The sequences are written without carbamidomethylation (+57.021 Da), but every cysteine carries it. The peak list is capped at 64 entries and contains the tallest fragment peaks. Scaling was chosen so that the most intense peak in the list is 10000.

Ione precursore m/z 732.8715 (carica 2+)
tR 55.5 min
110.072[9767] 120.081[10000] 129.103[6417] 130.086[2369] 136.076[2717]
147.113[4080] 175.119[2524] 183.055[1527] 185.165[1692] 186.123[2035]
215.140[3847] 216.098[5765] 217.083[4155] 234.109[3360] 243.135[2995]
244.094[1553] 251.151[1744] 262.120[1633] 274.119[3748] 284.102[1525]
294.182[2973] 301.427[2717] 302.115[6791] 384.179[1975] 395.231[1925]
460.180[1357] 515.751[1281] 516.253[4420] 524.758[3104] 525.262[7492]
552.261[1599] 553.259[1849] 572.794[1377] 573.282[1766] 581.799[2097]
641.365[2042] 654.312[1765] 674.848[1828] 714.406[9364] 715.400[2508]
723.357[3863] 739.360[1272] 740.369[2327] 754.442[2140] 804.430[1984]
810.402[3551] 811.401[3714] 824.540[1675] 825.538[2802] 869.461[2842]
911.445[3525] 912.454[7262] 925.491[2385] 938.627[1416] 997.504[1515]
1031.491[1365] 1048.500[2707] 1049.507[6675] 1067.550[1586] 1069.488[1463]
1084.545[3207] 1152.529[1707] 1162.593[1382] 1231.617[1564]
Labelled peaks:
234.109: y2
186.123: b2
641.365: b6
754.442: b7
869.461: b8
1084.545: b10
1231.617: b11
216.098: y2-H2O
217.083: y2-NH3
1048.500: y9-H2O
1067.550: b10-NH3
120.081: F immonium
Top candidate: GKVNELLDQSFNT (prob. 99%)
PTMs: none; Molecular formula: C63H101N17O23; Theoretical neutral mass: 1463.7256 Da; Backbone bonds with an ion: 6 of 12; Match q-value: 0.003; Source protein: Tetraspanin (cd63, Q6P2T9); Termini: one end was not made by the enzyme

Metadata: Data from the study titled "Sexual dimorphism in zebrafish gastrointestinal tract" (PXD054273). Source species: Danio rerio. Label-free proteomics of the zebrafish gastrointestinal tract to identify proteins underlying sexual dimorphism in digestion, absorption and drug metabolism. Experimental condition: material: gastrointestinal tract. Digestion: trypsin. The spectra come from Q Exactive HF, and fragmentation was by HCD.